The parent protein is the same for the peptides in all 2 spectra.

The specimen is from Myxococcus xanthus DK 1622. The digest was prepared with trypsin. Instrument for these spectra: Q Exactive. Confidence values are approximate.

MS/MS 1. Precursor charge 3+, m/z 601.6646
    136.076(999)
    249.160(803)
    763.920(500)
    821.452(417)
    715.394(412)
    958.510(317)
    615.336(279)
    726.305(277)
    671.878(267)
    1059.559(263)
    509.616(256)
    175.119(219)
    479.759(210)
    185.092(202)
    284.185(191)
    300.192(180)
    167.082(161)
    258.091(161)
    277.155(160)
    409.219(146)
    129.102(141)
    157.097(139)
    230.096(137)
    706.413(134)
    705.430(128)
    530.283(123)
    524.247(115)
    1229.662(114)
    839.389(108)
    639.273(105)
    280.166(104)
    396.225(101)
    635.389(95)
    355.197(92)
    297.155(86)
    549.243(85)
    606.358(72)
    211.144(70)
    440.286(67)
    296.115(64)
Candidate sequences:
1. IYPSLGLTHGETFVLR	99%
Ion assignments:
    136.076(999) imm(Y)
    249.160(803) a2+
    763.920(500) y14++
    821.452(417) y7+
    715.394(412) y13++
    958.510(317) y8+
    615.336(279) y11++
    726.305(277) none
    671.878(267) y12++
    1059.559(263) y9+
    509.616(256) y14+++
    175.119(219) y1+
    479.759(210) y8++
    185.092(202) internal PS
    284.185(191) none
    300.192(180) none
    167.082(161) internal PS-H2O
    258.091(161) none
    277.155(160) b2+
    409.219(146) internal GLTH
    129.102(141) none
    157.097(139) internal PS-CO
    230.096(137) none
    706.413(134) none
    705.430(128) none
    530.283(123) y9++
    524.247(115) none
    1229.662(114) y11+
    839.389(108) none
    639.273(105) none
    280.166(104) none
    396.225(101) none
    635.389(95) y5+
    355.197(92) internal PSLG
    297.155(86) none
    549.243(85) none
    606.358(72) none
    211.144(70) none
    440.286(67) none
    296.115(64) none

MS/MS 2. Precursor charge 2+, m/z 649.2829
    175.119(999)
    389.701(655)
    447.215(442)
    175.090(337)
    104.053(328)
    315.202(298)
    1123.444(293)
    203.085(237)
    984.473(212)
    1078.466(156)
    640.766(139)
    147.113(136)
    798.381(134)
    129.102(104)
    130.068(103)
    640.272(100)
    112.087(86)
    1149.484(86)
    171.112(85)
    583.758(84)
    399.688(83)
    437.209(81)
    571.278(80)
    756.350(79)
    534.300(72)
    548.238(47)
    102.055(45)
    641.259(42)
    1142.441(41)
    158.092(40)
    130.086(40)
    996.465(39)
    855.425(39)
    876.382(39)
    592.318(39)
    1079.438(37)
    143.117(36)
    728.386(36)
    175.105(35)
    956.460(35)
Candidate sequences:
1. MASDDANRFDR	99%
Ion assignments:
    175.119(999) y1+
    389.701(655) y6++
    447.215(442) y7++
    175.090(337) a2+
    104.053(328) imm(M)
    315.202(298) none
    1123.444(293) b10+
    203.085(237) b2+
    984.473(212) none
    1078.466(156) y9-NH3+
    640.766(139) p-NH3++
    147.113(136) none
    798.381(134) none
    129.102(104) none
    130.068(103) none
    640.272(100) p-H2O++
    112.087(86) imm(R-NH3)
    1149.484(86) y10-NH3+
    171.112(85) none
    583.758(84) y10++
    399.688(83) none
    437.209(81) y3+
    571.278(80) none
    756.350(79) none
    534.300(72) none
    548.238(47) y9++
    102.055(45) none
    641.259(42) none
    1142.441(41) none
    158.092(40) y1-NH3+
    130.086(40) none
    996.465(39) none
    855.425(39) none
    876.382(39) y7-NH3+
    592.318(39) none
    1079.438(37) none
    143.117(36) none
    728.386(36) none
    175.105(35) none
    956.460(35) none

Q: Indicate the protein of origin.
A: Uncharacterized protein (MXAN_6751, Q1CXK5).

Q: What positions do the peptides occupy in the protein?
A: IYPSLGLTHGETFVLR (91-106), MASDDANRFDR (226-236).

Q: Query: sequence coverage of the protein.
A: Covered: 27 of 470 residues = 6%.